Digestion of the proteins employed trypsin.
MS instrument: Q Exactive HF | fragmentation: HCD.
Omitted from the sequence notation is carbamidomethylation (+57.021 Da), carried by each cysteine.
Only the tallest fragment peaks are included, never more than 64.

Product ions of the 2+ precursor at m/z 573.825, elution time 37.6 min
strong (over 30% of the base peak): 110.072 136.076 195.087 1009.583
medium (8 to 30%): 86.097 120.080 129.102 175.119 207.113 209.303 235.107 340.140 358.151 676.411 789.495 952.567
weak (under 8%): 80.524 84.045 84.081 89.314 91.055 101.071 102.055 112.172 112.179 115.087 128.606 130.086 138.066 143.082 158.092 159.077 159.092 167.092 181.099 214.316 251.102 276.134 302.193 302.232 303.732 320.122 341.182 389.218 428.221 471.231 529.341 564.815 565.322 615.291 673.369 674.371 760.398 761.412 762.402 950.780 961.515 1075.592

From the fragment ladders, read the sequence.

Neutral precursor mass: 1145.635 Da, from m/z 573.825 at charge 2+.

Start at 19.018 (water plus a proton) and follow the y series from the C-terminus:
y1 175.119: +156.101 = R
y ion 529.341: +354.222 = residues left unassigned
y ion 676.411: +147.070 = F
y ion 789.495: +113.084 = L/I
y ion 952.567: +163.072 = Y
y ion 1009.583: +57.016 = G
Taking the last y ion from MH+ leaves 137.06 = H

From the N-terminus, the b series, with one proton (1.007) as its origin:
b2 195.087: +194.080 = perhaps G + H (order unknown)
b3 358.151: +163.064 = Y
b4 471.231: +113.080 = L/I

Reading, N- to C-terminus: HGYLF[354.222]R (unresolved stretches are given as masses). Leu and Ile weigh the same, so both are written L.

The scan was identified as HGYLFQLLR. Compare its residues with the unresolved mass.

QLL accounts for the 354.222 gap (calc. 354.227).
Calculated mass 1145.635 Da; observed 1145.635 Da.

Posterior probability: 99%
Marked peaks: [(84.05, "imm. Q-NH3"), (86.10, "imm. L/I"), (101.07, "imm. Q"), (110.07, "imm. H"), (120.08, "imm. F"), (136.08, "imm. Y"), (158.09, "y1-NH3"), (167.09, "a2"), (175.12, "y1"), (195.09, "b2"), (276.13, "internal FQ"), (340.14, "b3-H2O"), (358.15, "b3"), (389.22, "internal LFQ"), (471.23, "b4"), (529.34, "y4"), (564.82, "parent-H2O++"), (565.32, "parent-H2O++ isotope"), (676.41, "y5"), (789.50, "y6"), (952.57, "y7"), (1009.58, "y8")]